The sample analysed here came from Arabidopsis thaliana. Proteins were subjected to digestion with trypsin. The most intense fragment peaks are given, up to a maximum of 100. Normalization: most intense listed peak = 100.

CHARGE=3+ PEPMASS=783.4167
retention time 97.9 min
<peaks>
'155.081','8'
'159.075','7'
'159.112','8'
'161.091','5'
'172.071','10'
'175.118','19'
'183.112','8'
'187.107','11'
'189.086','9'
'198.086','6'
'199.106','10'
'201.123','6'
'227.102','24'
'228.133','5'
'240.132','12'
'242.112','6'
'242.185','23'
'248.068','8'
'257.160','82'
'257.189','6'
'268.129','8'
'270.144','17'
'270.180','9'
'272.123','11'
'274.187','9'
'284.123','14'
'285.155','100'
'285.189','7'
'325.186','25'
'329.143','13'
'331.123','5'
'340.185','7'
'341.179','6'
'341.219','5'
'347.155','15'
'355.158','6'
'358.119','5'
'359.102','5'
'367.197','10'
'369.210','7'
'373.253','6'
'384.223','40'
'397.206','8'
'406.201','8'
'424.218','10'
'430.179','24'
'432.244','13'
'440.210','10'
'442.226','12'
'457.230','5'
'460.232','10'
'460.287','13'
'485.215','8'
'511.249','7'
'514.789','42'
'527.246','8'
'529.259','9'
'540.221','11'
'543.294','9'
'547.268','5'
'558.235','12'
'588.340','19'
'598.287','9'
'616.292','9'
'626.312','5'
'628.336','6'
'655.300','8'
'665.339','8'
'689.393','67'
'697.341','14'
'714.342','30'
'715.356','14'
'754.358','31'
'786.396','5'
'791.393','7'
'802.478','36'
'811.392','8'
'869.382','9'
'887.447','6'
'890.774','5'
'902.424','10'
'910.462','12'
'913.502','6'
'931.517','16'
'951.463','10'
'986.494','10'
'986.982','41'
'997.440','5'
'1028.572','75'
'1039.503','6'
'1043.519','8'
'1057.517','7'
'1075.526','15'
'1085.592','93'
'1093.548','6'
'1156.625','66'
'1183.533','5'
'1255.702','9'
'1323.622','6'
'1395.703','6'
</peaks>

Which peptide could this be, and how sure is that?
STTGISSVTTGTVAGPEITQSVVR, 99%

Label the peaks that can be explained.
155.081: int. GP
159.075: int. TG
159.112: int. SV-CO
161.091: a2+
175.118: y1+
183.112: int. IS-H2O
187.107: int. SV
189.086: b2+
199.106: int. PE-CO
201.123: int. IS
227.102: int. PE
228.133: int. VAG
257.160: y2-NH3+
272.123: b3-H2O+
274.187: y2+
284.123: int. GPE
325.186: int. VAGP
329.143: b4-H2O+
340.185: int. PEI
347.155: b4+
355.158: int. AGPE
373.253: y3+
397.206: int. GPEI
432.244: a5+
442.226: b5-H2O+
460.232: b5+
460.287: y4+
514.789: y9++
529.259: b6-H2O+
543.294: y10++
547.268: b6+
588.340: y5+
616.292: b7-H2O+
689.393: y6+
715.356: b8-H2O+
802.478: y7+
913.502: y8-H2O+
931.517: y8+
1028.572: y9+
1075.526: b12-H2O+
1085.592: y10+
1093.548: b12+
1156.625: y11+
1255.702: y12+